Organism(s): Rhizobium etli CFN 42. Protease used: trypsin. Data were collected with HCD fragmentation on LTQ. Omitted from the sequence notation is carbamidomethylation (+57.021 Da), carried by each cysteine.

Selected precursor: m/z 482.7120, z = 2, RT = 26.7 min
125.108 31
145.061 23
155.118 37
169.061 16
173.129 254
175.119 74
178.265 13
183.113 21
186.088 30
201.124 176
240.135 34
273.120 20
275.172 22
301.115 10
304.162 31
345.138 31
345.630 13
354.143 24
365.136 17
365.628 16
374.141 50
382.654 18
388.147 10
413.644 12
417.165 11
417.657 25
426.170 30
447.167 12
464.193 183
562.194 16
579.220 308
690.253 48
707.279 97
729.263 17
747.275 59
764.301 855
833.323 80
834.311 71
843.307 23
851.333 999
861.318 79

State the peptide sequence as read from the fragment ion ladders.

The neutral mass of the precursor (m/z 482.7120, 2+) is 963.409 Da.

y ladder as read from the C-terminus, with water plus a proton (19.018) as the base:
y1 175.119: +156.101 = R
y2 304.162: +129.043 = E
y3 464.193: +160.031 = C(+57.02)
y4 579.220: +115.027 = D
y5 707.279: +128.059 = Q
y6 764.301: +57.022 = G
y7 851.333: +87.032 = S
Between the last y ion and the whole peptide (MH+): 113.08 = L/I

Calculated mass 963.408 Da; matched peptide LSGQDCER. The mass differences alone cannot distinguish L from I.

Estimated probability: 0.99
Identified fragments:
ion	m/z
y7	851.333
y6	764.301
y4	579.220
a2	173.129
y3	464.193
b2	201.124
y5	707.279
y7-H2O	833.323
y1	175.119
y7-NH3	834.311
y6-NH3	747.275
y6-NH3^2	374.141
y5-NH3	690.253
b3-H2O	240.135
y2	304.162
y5-H2O^2	345.138
y7^2	426.170
internal GQ	186.088
y7-NH3^2	417.657
y5^2	354.143
internal SG	145.061
b2-H2O	183.113
internal SGQ	273.120
y6^2	382.654
y4-NH3	562.194
y5-NH3^2	345.630
y3-NH3	447.167
y7-H2O^2	417.165
internal SGQD	388.147
internal GQD	301.115